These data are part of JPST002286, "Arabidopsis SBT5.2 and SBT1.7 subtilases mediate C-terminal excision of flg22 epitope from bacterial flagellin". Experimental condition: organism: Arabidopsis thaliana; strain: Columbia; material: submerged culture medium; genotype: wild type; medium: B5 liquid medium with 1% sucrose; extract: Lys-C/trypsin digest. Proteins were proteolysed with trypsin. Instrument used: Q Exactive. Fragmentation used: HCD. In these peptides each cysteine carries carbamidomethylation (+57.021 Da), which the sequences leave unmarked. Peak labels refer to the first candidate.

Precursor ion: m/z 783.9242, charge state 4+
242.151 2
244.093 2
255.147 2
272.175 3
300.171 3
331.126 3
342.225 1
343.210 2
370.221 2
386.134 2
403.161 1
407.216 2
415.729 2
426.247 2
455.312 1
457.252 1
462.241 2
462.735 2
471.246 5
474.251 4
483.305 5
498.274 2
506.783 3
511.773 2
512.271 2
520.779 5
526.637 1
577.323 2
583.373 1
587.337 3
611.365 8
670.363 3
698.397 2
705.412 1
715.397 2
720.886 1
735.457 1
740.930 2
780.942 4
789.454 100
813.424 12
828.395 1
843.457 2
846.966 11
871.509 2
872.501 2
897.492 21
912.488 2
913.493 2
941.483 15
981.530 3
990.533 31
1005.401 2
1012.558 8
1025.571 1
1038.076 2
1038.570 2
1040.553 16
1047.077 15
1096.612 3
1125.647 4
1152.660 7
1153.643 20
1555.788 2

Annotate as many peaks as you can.
272.175 = y2+, 343.210 = y3+, 474.251 = y4+, 587.337 = y5+, 715.397 = y6+, 843.457 = y7+, 1152.660 = y10+, 705.412 = y12++, 740.930 = y13++, 789.454 = y14++, 526.637 = y14+++, 846.966 = y15++, 897.492 = y16++, 990.533 = y17++, 1047.077 = y18++, 1096.612 = y19++, 370.221 = b4+, 483.305 = b5+, 611.365 = b6+, 698.397 = b7+, 813.424 = b8+, 407.216 = b8++, 941.483 = b9+, 471.246 = b9++, 1040.553 = b10+, 520.779 = b10++, 1153.643 = b11+, 577.323 = b11++, 670.363 = b12++, 720.886 = b13++, 1555.788 = b14+, 255.147 = y2-NH3+, 780.942 = y14-NH3++, 981.530 = y17-H2O++, 1038.076 = y18-H2O++, 462.241 = b9-H2O++, 462.735 = b9-NH3++, 511.773 = b10-H2O++, 512.271 = b10-NH3++, 342.225 = a4+, 455.312 = a5+, 583.373 = a6+, 913.493 = a9+, 1012.558 = a10+, 1125.647 = a11+, 242.151 = int. LQ, 244.093 = int. DQ, 300.171 = int. LW, 331.126 = int. QSD, 403.161 = int. WTD, 426.247 = int. PATR, 1038.570 = y18-H2O++ 13C

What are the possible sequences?
GRGVLQSDQVLWTDPATRPIVQQLMAPR, probability 99%